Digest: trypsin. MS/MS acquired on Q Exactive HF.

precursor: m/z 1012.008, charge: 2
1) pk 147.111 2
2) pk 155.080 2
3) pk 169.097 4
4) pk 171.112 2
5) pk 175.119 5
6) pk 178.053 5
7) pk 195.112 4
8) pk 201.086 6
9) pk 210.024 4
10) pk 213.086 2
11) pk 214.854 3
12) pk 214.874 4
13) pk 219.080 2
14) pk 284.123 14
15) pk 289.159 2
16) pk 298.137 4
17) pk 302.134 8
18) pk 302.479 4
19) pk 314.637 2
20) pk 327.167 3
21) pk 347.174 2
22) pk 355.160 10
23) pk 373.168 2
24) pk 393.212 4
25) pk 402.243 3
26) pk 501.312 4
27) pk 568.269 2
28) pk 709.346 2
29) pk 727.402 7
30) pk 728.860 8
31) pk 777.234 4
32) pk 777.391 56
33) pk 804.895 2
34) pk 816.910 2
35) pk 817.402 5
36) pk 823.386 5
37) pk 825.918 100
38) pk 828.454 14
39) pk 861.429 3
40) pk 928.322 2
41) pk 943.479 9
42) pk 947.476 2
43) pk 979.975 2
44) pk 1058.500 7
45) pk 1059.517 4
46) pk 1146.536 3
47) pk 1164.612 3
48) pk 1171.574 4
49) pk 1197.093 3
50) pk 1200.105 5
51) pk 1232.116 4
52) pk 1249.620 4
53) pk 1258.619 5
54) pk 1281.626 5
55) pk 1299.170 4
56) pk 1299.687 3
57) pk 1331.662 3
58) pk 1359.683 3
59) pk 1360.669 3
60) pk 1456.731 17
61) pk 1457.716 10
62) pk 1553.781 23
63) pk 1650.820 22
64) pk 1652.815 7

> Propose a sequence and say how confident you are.
AETAPPPTSIDDTPEVLNR
How sure: probable, 90%

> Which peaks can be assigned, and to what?
  175.119 y1
  289.159 y2
  402.243 y3
  501.312 y4
  727.402 y6
  828.454 y7
  943.479 y8
  1058.500 y9
  1171.574 y10
  1258.619 y11
  1359.683 y12
  1456.731 y13
  728.860 y13^2
  1553.781 y14
  777.391 y14^2
  1650.820 y15
  825.918 y15^2
  861.429 y16^2
  201.086 b2
  302.134 b3
  373.168 b4
  816.910 y15-H2O^2
  817.402 y15-NH3^2
  284.123 b3-H2O
  355.160 b4-H2O
  947.476 b10-H2O
  169.097 int. AP
  195.112 int. PP
  393.212 int. PPPT

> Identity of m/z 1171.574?
The ion observed at m/z 1171.574 is y10. It represents the last 10 residues (IDDTPEVLNR), charge 1+.

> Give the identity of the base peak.
The ion at m/z 825.918 is y15^2, corresponding to the last 15 residues (PPPTSIDDTPEVLNR), charge 2+.

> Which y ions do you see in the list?
y1, y2, y3, y4, y6, y7, y8, y9, y10, y11, y12, y13, y14, y15 and y16.

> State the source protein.
Phosphatidate cytidylyltransferase 2 (Cds2, Q91XU8), residues 38 to 56.